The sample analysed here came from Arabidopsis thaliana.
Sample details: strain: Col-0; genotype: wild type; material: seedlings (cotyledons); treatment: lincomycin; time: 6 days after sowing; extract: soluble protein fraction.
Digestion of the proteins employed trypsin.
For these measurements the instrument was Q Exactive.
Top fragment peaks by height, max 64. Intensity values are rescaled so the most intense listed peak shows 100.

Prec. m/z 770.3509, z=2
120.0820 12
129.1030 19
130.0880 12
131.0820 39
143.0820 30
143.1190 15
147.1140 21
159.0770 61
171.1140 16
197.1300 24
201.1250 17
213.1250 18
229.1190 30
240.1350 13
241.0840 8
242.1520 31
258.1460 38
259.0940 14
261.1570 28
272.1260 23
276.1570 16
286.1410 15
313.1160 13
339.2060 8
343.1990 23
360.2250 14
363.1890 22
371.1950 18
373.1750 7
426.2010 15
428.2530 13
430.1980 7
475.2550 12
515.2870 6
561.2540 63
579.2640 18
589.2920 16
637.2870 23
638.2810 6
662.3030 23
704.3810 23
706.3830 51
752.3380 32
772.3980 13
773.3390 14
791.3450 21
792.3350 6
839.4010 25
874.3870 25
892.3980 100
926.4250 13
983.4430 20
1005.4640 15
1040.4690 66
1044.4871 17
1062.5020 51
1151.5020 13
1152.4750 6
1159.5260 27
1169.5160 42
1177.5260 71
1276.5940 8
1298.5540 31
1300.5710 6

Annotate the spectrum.
y1 147.1140
y2 261.1570
y3 360.2250
y4 475.2550
y5 589.2920
y7 839.4010
y8 926.4250
y9 983.4430
y10 1040.4690
y11 1169.5160
y12 1298.5540
b2 143.0820
b3 242.1520
b4 371.1950
y1-H2O 129.1030
y1-NH3 130.0880
y3-NH3 343.1990
y11-H2O 1151.5020
y11-NH3 1152.4750

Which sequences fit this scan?
AAVEEGGSSYNDVNK
How sure: 0.99
Other candidates: none close